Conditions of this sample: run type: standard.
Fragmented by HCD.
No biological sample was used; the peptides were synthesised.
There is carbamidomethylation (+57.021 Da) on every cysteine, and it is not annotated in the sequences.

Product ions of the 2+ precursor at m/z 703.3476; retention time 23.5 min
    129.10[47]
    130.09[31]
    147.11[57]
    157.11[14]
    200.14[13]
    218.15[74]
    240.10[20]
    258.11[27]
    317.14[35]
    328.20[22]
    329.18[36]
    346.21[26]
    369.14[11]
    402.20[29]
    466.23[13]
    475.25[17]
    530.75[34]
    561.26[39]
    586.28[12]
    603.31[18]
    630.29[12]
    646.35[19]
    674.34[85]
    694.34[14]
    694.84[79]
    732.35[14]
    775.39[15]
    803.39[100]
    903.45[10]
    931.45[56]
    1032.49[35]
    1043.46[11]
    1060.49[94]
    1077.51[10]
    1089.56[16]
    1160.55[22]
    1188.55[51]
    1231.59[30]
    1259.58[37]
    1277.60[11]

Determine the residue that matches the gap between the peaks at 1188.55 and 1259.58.
Subtraction gives 71.03, which matches the residue mass of alanine (A) (71.04).

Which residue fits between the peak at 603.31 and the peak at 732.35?
It works out to 129.04, which fits glutamate (E) (residue mass 129.04).

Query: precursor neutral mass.
First m/z − 1.00728, then × 2: 1404.681 Da.

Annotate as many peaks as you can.
147.11 = y1 +K | 218.15 = y2 +A | 346.21 = y3 +Q | 475.25 = y4 +E | 603.31 = y5 +Q | 732.35 = y6 +E | 1089.56 = y9 +PFL | 317.14 = b2 +RC | 561.26 = b4 +PF | 674.34 = b5 +L | 803.39 = b6 +E | 402.20 = b6^2 | 931.45 = b7 +Q | 466.23 = b7^2 | 1060.49 = b8 +E | 530.75 = b8^2 | 1188.55 = b9 +Q | 1259.58 = b10 +A | 630.29 = b10^2 | 129.10 = y1-H2O | 130.09 = y1-NH3 | 200.14 = y2-H2O | 328.20 = y3-H2O | 329.18 = y3-NH3 | 586.28 = y5-NH3 | 1231.59 = y10-H2O | 1043.46 = b8-NH3 | 646.35 = a5 | 775.39 = a6 | 903.45 = a7 | 1032.49 = a8 | 1160.55 = a9 | 694.34 = parent-H2O^2 | 694.84 = parent-NH3^2 | 240.10 = EQ-H2O internal | 258.11 = EQ internal

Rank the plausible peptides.
RCPFLEQEQAK
Estimated confidence: almost certain, 99%
Competing matches: none found